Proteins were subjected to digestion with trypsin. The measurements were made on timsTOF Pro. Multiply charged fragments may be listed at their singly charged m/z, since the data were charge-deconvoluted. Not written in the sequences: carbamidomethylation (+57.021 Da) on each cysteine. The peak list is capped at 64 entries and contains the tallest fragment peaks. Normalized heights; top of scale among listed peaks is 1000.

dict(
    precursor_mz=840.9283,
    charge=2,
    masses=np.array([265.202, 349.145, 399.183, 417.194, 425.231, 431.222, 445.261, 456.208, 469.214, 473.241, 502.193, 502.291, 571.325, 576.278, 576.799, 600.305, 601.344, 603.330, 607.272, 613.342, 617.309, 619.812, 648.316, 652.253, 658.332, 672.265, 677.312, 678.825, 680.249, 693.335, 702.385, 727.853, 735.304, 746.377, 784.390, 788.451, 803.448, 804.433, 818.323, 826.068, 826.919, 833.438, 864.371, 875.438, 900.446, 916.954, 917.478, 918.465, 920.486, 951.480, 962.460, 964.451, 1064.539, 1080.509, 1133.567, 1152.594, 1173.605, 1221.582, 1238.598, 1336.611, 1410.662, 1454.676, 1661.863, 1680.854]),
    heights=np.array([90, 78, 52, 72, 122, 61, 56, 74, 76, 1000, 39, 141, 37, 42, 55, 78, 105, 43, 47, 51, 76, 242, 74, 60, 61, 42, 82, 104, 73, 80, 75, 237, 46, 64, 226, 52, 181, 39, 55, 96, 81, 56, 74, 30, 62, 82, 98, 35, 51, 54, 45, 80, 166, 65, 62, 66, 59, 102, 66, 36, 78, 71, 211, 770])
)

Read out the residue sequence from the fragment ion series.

Taking the precursor at m/z 840.9283 with its charge of 2+, we get a neutral mass of 1679.842 Da.

Here is the y series, read from the C-terminus and starting from water plus a proton (19.018):
y(n) 473.241: +454.223 = unidentified residues
y(n) 601.344: +128.103 = K
y(n) 702.385: +101.041 = T
y(n) 803.448: +101.063 = T
y(n) 917.478: +114.030 = N
y(n) 1064.539: +147.061 = F
y(n) 1238.598: +174.059 = maybe S + S
y(n) 1454.676: +216.078 = tentatively D + T, or E + S, order unknown
Step from the final y ion to the whole peptide (MH+): 226.17 = maybe L/I + L/I

b series read N-terminus first; origin at a proton (1.007):
b(n) 617.309: +616.302 = unidentified residues
b(n) 1080.509: +463.200 = unidentified residues

These singly charged ions give only part of the sequence: [226.17][216.078][174.059]FNTTK[454.223].

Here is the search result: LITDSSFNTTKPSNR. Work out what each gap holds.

LI accounts for the 226.17 gap (calc. 226.168).
TD accounts for the 216.078 gap (calc. 216.075).
SS accounts for the 174.059 gap (calc. 174.064).
PSNR accounts for the 454.223 gap (calc. 454.229).
Calculated mass 1679.848 Da; observed 1679.842 Da.

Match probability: 99%
Annotated peaks: 349.145 = SFN internal, 417.194 = ITDS internal, 425.231 = b4-18, 456.208 = y4-17, 473.241 = y4, 601.344 = y5, 617.309 = b6, 619.812 = y11^2, 677.312 = y12^2, 702.385 = y6, 727.853 = y13^2, 746.377 = b7-18, 784.390 = y14^2, 803.448 = y7, 900.446 = y8-17, 917.478 = y8, 962.460 = b9-17, 1064.539 = y9, 1080.509 = b10, 1133.567 = y10-18, 1221.582 = y11-17, 1238.598 = y11, 1336.611 = y12-17, 1454.676 = y13, 1680.854 = parent